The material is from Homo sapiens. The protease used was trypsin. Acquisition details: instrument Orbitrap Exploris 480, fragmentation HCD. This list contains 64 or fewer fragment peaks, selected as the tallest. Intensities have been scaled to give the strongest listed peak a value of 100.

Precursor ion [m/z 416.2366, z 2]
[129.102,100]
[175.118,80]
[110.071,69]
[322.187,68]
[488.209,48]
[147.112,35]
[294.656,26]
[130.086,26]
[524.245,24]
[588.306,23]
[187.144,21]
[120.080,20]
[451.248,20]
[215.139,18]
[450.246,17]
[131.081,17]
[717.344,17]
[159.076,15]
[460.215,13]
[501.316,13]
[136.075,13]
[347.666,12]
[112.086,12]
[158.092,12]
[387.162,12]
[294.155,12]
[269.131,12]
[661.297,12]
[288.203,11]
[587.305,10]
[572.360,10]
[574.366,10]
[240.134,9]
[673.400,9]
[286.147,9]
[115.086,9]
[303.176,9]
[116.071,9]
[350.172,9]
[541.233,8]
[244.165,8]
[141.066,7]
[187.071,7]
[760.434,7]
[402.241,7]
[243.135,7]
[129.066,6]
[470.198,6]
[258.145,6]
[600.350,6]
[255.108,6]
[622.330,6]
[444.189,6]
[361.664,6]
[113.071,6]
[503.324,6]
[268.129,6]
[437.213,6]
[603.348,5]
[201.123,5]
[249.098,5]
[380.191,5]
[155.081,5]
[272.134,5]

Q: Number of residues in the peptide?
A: The peptide is 8 residues long.

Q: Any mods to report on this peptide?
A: None.

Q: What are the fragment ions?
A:
mz,ion
175.12,y1
303.18,y2
402.24,y3
501.32,y4
572.36,y5
673.40,y6
159.08,b2
158.09,y1-NH3
286.15,y2-NH3
141.07,b2-H2O
131.08,a2
112.09,imm(R-NH3)

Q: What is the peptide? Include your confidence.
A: SATAVVQR (99%)